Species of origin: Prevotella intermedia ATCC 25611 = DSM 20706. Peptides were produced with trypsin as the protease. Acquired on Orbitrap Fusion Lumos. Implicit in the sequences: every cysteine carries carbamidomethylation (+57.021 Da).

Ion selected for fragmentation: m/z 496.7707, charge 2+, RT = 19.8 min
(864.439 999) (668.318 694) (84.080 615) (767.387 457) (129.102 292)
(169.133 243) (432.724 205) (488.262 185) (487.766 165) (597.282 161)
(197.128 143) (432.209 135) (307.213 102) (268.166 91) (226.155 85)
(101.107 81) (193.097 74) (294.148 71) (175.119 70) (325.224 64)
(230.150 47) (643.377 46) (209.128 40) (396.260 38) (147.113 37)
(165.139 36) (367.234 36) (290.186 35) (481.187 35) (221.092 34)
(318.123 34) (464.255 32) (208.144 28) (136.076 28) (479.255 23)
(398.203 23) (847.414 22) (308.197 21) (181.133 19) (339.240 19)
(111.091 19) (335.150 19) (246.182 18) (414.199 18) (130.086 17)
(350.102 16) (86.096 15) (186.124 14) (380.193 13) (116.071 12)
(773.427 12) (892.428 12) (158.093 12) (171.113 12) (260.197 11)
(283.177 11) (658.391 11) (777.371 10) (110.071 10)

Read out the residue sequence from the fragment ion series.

Precursor at m/z 496.7707 and 2+, hence neutral mass 991.527 Da.

In the y series, reading runs from the C-terminus and begins at water plus a proton (19.018):
y1 175.119: +156.101 = R
y2 335.150: +160.031 = C(+57.02)
y4 597.282: +262.132 = a mass that would fit V + Y
y5 668.318: +71.036 = A
y6 767.387: +99.069 = V
y7 864.439: +97.052 = P
From the last y ion to the whole peptide (MH+): 128.10 = K

Reading the b ions from the N-terminus, with a proton (1.007) as the start:
b2 226.155: +225.148 = a mass that would fit K + P
b3 325.224: +99.069 = V
b4 396.260: +71.036 = A
b6 658.391: +262.131 = a mass that would fit V + Y
Beyond the last b ion, up to the whole peptide (MH+, less water): 316.13 = a mass that would fit C(+57.02) + R

Putting the steps together: KPVA<262.131>CR. This is not a full sequence.

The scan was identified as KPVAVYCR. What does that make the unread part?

262.131: VY, 262.132 by calculation
Its calculated mass is 991.527 Da, and the precursor gives 991.527.

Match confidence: firm, 99%
Fragment annotation:
m/z 84.080: Imm-K-NH3
m/z 101.107: a1
m/z 136.076: Imm-Y
m/z 158.093: y1-NH3
m/z 169.133: int(PV-CO)
m/z 171.113: int(VA)
m/z 175.119: y1
m/z 197.128: int(PV)
m/z 208.144: b2-H2O
m/z 209.128: b2-NH3
m/z 226.155: b2
m/z 268.166: int(PVA)
m/z 307.213: b3-H2O
m/z 308.197: b3-NH3
m/z 318.123: y2-NH3
m/z 325.224: b3
m/z 335.150: y2
m/z 367.234: int(PVAV)
m/z 396.260: b4
m/z 432.724: y7^2+
m/z 481.187: y3-NH3
m/z 487.766: precursor-H2O^2+
m/z 488.262: precursor-NH3^2+
m/z 597.282: y4
m/z 658.391: b6
m/z 668.318: y5
m/z 767.387: y6
m/z 847.414: y7-NH3
m/z 864.439: y7